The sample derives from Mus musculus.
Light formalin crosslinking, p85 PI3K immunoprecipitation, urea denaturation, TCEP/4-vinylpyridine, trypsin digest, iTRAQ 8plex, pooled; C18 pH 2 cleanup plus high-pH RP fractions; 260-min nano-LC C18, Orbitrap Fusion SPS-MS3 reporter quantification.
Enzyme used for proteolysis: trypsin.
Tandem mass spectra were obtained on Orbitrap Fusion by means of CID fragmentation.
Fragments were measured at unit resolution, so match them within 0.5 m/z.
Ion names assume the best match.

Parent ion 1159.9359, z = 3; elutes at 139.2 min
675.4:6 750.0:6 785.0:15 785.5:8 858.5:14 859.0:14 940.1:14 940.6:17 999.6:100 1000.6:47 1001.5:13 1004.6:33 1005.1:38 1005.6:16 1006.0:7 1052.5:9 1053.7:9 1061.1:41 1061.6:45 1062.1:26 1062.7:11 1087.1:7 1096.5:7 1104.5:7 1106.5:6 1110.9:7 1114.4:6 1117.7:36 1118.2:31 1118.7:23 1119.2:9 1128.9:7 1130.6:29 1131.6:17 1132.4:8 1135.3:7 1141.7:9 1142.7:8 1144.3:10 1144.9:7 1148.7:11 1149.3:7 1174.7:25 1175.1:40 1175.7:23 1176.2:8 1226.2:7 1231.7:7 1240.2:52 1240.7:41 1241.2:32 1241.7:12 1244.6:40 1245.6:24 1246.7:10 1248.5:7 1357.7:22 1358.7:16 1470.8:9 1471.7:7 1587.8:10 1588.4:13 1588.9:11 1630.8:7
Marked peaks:
- 675.4: y5+
- 999.6: y8+ +PNL
- 1130.6: y9+ +M
- 1244.6: y10+ +N
- 1357.7: y11+ +L
- 1470.8: y12+ +I
- 785.0: b8++
- 858.5: b9++ +F
- 940.1: b10++ +Y
- 1004.6: b11++ +E
- 1061.1: b12++ +I
- 1117.7: b13++ +L
- 1175.1: b14++ +N
- 1240.2: b15++ +M
- 1588.4: b21++
- 1000.6: y8+ isotope
- 1131.6: y9+ isotope
- 1245.6: y10+ isotope
- 1358.7: y11+ isotope
- 1471.7: y12+ isotope
First choice: [+304.2054]-FNK[+304.2054]EQQNAFYEILNMPNLNEEQR, probability 0.99
Chemical formula: C139[13C]14H237N41[15N]2O47S
Error: +7.2 ppm
Intensity explained: 49%
Bonds covered: 10 of 22
Source protein: Immunoglobulin G-binding protein A (spa, P38507)
Residues: 158-180